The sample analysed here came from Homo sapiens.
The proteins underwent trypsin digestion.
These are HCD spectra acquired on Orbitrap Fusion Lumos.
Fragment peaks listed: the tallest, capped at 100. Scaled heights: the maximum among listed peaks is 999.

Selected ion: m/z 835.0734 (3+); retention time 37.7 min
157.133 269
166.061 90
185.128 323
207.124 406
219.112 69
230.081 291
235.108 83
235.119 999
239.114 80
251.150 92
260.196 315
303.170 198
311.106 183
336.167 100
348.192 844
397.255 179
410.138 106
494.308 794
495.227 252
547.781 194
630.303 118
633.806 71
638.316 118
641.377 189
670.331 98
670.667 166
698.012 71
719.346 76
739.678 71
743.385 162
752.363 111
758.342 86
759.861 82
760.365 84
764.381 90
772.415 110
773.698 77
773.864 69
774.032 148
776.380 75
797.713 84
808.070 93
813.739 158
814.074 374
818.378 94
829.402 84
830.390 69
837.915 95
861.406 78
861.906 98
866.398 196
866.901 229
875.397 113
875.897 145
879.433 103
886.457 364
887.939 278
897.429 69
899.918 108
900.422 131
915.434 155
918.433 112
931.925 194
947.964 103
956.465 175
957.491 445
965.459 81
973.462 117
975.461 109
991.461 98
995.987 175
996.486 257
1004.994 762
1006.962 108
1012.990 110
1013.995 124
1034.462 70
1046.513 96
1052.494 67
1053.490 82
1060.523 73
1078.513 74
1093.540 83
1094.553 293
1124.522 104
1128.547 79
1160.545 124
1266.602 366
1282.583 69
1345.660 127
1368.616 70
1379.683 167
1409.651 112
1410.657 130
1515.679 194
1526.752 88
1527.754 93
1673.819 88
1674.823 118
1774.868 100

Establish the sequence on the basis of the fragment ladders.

Converting the precursor at m/z 835.0734 (3+) to neutral mass gives 2502.198 Da.

In the y series, reading runs from the C-terminus and begins at water plus a proton (19.018):
y2 260.196: +241.178 = a gap that fits K + L/I (order open)
y3 397.255: +137.059 = H
y4 494.308: +97.053 = P
y5 641.377: +147.069 = F
y6 772.415: +131.038 = M
y7 886.457: +114.042 = N
y8 957.491: +71.034 = A
y9 1094.553: +137.062 = H
y11 1266.602: +172.049 = a gap that fits D + G (order open)
y12 1379.683: +113.081 = L/I
y13 1526.752: +147.069 = F
y14 1673.819: +147.067 = F
y15 1774.868: +101.049 = T
Final y -> MH+: 728.34 = a gap of unknown composition

The b-ion series, read from the N-terminus, with a start of 1.007 (one proton):
b2 185.128: +184.121 = a gap that fits A + L/I (order open)
b3 348.192: +163.064 = Y
b4 495.227: +147.035 = M(+15.99)
b(n) 830.390: +335.163 = a gap of unknown composition
b(n) 1124.522: +294.132 = possibly F + F
b(n) 1409.651: +285.129 = a gap that fits E + R, or V + W (order open)

Across the two ladders, b 495.227 to the complement of y 1774.868: 234.12 = a gap that fits A + Y, or F + S, or H + P (order open)

Partial sequence: [184.121]YM[+15.9949][234.12]TFFL[172.049]HANMFPH[241.178]. Mass does not tell L from I, so L stands for either.

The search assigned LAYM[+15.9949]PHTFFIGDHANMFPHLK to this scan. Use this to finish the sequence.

184.121 Da is LA, whose residues add up to 184.121.
234.12 Da is PH, whose residues add up to 234.112.
172.049 Da is GD, whose residues add up to 172.048.
241.178 Da is LK, whose residues add up to 241.179.
The whole peptide comes to 2502.198 Da, against 2502.198 measured.

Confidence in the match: 99%
Marked peaks:
mz,ion
260.196,y2
397.255,y3
494.308,y4
641.377,y5
772.415,y6
886.457,y7
957.491,y8
1094.553,y9
547.781,y9^2
1266.602,y11
633.806,y11^2
1379.683,y12
1526.752,y13
1673.819,y14
1774.868,y15
887.939,y15^2
956.465,y16^2
1004.994,y17^2
1078.513,y18^2
719.346,y18^3
773.698,y19^3
185.128,b2
348.192,b3
495.227,b4
830.390,b7
1124.522,b9
1409.651,b12
773.864,b13^2
866.398,b15^2
931.925,b16^2
879.433,y15-17^2
995.987,y17-18^2
996.486,y17-17^2
1046.513,y18-64^2
1060.523,b9-64
1345.660,b12-64
157.133,a2
813.739,parent-64^3
829.402,parent-17^3
207.124,int PH-28
235.108,int AY
235.119,int PH
239.114,int HT
251.150,int HL
311.106,int YM[+15.9949]
336.167,int PHT
630.303,int PHTFF
743.385,int PHTFFI
774.032,y19^3 iso1
814.074,parent-64^3 iso1
866.901,b15^2 iso1
1410.657,b12 iso1
1527.754,y13 iso1
1674.823,y14 iso1